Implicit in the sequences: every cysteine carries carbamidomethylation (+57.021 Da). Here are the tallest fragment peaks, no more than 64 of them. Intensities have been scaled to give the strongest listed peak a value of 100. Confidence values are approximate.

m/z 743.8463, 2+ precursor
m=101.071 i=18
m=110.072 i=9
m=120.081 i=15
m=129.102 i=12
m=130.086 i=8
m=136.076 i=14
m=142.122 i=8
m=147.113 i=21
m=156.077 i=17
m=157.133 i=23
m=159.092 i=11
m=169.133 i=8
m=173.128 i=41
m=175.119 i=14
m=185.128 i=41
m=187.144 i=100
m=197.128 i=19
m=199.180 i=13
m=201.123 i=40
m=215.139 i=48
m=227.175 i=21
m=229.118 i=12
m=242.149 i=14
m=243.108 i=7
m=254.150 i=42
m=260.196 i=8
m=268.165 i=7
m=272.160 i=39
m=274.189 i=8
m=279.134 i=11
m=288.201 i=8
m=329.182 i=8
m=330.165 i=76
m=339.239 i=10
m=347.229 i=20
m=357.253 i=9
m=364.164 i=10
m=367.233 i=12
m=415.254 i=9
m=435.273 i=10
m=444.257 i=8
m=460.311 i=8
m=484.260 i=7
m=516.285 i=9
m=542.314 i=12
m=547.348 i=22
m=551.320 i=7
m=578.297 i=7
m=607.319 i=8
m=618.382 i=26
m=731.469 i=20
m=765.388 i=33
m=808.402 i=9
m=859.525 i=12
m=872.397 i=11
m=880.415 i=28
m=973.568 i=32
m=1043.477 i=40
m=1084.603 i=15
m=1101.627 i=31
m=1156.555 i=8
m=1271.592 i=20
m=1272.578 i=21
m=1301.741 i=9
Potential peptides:
* LTADDVFM[Oxidation]TLGCK [90%]
Precursor mass error: -4.2 ppm; Backbone bonds with an ion: 5 of 12; Precursor neutral mass: 1485.678 Da; Order taken from the database: L1-T2, A3-V6, F7-M8, T9-L10, G11-C12
Identified fragments: 120.08 (F immonium) | 129.10 (y1-H2O) | 130.09 (y1-NH3) | 147.11 (y1) | 187.14 (a2) | 197.13 (b2-H2O) | 215.14 (b2) | 268.17 (b3-H2O) | 364.16 (y3) | 578.30 (y5) | 808.40 (y7-CH4SO) | 872.40 (y7)
Looks chimeric with: IASIQNQLASLSIK, charge 2, m/z 743.44; its peaks: 185.13 (b2) | 260.20 (y2) | 272.16 (b3) | 347.23 (y3) | 460.31 (y4) | 547.35 (y5) | 618.38 (y6) | 731.47 (y7) | 859.53 (y8) | 973.57 (y9) | 1101.63 (y10) | 1301.74 (y12)

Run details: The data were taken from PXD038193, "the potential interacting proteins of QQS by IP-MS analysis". This sample is of Arabidopsis thaliana origin. Sample details: material: anthers; time: flower stage 12-15; genotype: QQS overexpression (35S:QQS-Flag); extract: anti-FLAG immunoprecipitation. Digest: trypsin. The instrument was LTQ, and the fragmentation method was HCD.